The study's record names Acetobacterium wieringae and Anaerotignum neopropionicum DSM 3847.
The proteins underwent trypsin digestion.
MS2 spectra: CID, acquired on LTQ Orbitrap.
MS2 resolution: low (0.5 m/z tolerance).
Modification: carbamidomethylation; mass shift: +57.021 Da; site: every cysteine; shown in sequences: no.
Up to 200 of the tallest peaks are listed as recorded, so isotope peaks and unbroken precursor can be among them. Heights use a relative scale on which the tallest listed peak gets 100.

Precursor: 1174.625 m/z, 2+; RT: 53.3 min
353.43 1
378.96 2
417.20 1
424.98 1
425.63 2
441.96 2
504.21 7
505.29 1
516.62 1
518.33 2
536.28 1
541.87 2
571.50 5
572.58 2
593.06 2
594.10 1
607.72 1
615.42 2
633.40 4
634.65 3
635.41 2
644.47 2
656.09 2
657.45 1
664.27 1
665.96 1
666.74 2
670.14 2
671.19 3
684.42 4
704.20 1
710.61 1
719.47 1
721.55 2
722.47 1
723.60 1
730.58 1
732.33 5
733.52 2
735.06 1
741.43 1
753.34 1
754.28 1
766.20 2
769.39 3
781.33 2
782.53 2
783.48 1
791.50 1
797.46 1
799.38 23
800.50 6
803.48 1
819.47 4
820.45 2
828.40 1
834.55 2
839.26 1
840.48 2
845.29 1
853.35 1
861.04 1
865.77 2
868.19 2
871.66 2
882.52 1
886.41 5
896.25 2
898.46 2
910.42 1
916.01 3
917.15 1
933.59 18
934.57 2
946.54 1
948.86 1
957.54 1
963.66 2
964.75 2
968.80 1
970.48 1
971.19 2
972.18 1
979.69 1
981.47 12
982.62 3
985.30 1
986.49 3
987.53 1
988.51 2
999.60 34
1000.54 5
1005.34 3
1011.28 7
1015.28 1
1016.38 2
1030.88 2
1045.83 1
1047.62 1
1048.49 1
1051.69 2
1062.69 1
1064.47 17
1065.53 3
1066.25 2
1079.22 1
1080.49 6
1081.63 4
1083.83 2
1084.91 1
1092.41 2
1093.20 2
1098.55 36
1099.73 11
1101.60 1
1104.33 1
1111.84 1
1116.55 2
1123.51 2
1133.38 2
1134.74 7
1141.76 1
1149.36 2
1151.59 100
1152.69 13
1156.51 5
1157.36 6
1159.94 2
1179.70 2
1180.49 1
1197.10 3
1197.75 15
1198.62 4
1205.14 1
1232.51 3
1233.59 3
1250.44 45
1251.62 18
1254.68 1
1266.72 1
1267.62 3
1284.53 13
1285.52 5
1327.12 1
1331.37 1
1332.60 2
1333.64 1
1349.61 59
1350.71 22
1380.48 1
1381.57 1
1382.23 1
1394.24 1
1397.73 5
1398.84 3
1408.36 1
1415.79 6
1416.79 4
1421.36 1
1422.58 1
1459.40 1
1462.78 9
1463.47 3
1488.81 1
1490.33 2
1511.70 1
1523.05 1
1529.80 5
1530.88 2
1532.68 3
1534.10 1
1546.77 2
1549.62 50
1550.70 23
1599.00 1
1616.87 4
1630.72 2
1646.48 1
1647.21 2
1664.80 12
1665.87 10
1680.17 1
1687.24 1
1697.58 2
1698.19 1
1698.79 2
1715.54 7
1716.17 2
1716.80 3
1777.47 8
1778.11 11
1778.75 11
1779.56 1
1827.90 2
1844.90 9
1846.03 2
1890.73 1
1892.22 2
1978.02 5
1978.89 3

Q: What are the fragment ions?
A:
504.21	y(5)
633.40	y(6) +E
732.33	y(7) +V
819.47	y(8) +S
933.59	y(9) +N
1064.47	y(10) +M
1151.59	y(11) +S
1250.44	y(12) +V
1349.61	y(13) +V
1462.78	y(14) +I
1549.62	y(15) +S
1664.80	y(16) +D
1778.11	y(17) +L
1978.02	y(19) +SI
571.50	b(5)
684.42	b(6) +L
799.38	b(7) +D
886.41	b(8) +S
999.60	b(9) +I
1098.55	b(10) +V
1197.75	b(11) +V
1284.53	b(12) +S
1415.79	b(13) +M
1529.80	b(14) +N
1616.87	b(15) +S
1844.90	b(17) +VE
1133.38	y(11)-H2O
1232.51	y(12)-H2O
1332.60	y(13)-NH3
1532.68	y(15)-NH3
781.33	b(7)-H2O
981.47	b(9)-H2O
1080.49	b(10)-H2O
1267.62	b(12)-NH3
1397.73	b(13)-H2O
1827.90	b(17)-NH3
505.29	y(5) iso1
572.58	b(5) iso1
733.52	y(7) iso1
800.50	b(7) iso1
820.45	y(8) iso1
934.57	y(9) iso1
1000.54	b(9) iso1
1065.53	y(10) iso1
1099.73	b(10) iso1
1152.69	y(11) iso1
1198.62	b(11) iso1
1251.62	y(12) iso1
1285.52	b(12) iso1
1333.64	y(13)-NH3 iso1
1350.71	y(13) iso1
1416.79	b(13) iso1
1530.88	b(14) iso1
1550.70	y(15) iso1
1665.87	y(16) iso1
1846.03	b(17) iso1
1978.89	y(19) iso1

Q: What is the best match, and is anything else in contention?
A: KIESILDSIVVSMNSVESQAAK
Assignment confidence: confident

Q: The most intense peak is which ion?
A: Assignment for m/z 1151.59: y(11), i.e. the last 11 residues (SMNSVESQAAK), charge 1+.

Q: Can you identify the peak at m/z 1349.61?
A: At m/z 1349.61: y(13), corresponding to the last 13 residues (VVSMNSVESQAAK), charge 1+.

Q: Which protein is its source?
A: Chemotaxis protein (FXB42_07805, A0A5D0WQ12, Acetobacterium wieringae), residues 290 to 311 (shared; other genes: 2).

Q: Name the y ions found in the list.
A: y5, y6, y7, y8, y9, y10, y11, y12, y13, y14, y15, y16, y17 and y19.